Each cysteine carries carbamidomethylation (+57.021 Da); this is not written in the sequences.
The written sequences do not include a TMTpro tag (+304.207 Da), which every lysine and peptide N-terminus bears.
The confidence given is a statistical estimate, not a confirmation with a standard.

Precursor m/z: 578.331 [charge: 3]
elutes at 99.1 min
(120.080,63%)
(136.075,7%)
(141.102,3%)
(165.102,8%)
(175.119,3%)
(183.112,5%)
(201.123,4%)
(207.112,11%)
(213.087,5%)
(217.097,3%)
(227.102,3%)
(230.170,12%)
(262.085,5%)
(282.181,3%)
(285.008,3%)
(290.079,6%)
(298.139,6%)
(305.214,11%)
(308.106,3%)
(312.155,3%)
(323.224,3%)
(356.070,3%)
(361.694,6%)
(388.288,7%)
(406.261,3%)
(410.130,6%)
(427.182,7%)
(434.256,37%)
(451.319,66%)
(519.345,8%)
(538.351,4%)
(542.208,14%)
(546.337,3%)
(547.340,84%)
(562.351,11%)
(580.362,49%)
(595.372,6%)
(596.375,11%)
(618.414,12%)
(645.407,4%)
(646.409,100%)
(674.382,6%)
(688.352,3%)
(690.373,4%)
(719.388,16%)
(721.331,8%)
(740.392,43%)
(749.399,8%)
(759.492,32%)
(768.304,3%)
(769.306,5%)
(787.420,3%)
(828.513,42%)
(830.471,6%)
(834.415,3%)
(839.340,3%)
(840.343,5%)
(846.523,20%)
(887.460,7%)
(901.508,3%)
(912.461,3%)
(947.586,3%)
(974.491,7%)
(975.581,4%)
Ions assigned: 451.319 -> y1 +K, 580.362 -> y2 +E, 740.392 -> y3 +C, 887.460 -> y4 +F, 974.491 -> y5 +S, 434.256 -> b1 +E, 547.340 -> b2 +L, 646.409 -> b3 +V, 759.492 -> b4 +L, 846.523 -> b5 +S, 562.351 -> y2-H2O, 361.694 -> y3-H2O++, 828.513 -> b5-H2O, 975.581 -> b6-H2O, 406.261 -> a1, 519.345 -> a2, 618.414 -> a3, 183.112 -> int LS-H2O, 201.123 -> int LS, 262.085 -> int CE-CO, 290.079 -> int CE, 308.106 -> int FC, 120.080 -> F immonium, 305.214 -> intact tag
Possible sequences:
  ELVLSFCEK | firm, 99%
PTMs: only the fixed ones | Molecular formula: C66[13C]14H131N13[15N]4O22S | Calculated monoisotopic mass: 1731.9726 Da | Matched intensity: 74% | Bond coverage: 8 of 8 | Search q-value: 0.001 | Species: Mus musculus
Apparently also in the isolation window: EIGDIAGVADVTIR, 3+, precursor 578.33. Ions: 175.119 -> y1, 674.382 -> y6, 719.388 -> b4, 830.471 -> y8, 901.508 -> y9

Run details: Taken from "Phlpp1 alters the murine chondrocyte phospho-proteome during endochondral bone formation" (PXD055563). Sample organism: Mus musculus. Conditions of this sample: material: chondrocytes; extract: total protein (unenriched); fraction: 10. The enzyme used for digestion was trypsin. Instrument: Orbitrap Fusion Lumos.